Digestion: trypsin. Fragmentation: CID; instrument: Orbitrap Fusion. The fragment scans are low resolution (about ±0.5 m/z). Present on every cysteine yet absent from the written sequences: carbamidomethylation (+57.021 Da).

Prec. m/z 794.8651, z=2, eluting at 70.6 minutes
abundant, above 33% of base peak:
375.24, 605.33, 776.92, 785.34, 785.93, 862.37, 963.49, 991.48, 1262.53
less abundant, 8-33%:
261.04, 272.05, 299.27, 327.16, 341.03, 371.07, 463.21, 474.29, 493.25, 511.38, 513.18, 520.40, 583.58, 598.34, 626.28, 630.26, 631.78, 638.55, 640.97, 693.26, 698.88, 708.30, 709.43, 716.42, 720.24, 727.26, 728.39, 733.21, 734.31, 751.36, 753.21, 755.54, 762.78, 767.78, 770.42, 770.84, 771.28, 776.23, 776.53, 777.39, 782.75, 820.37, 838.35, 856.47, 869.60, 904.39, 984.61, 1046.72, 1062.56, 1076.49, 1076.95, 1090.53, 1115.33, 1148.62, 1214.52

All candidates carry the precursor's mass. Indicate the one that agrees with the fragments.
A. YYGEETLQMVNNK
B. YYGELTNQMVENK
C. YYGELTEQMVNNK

C: YYGELTEQMVNNK. Matched b and y ion counts: 14 for A, 10 for B and 18 for C.

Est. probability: 99%
Peak assignments:
261.04 y2 +NK
375.24 y3 +N
474.29 y4 +V
605.33 y5 +M
733.21 y6 +Q
862.37 y7 +E
963.49 y8 +T
1076.49 y9 +L
1262.53 y11 +GE
631.78 y11^2+
327.16 b2 +YY
513.18 b4 +GE
626.28 b5 +L
727.26 b6 +T
856.47 b7 +E
1115.33 b9 +QM
1214.52 b10 +V
838.35 b7-18
598.34 a5
785.93 precursor-18^2+
734.31 y6 isotope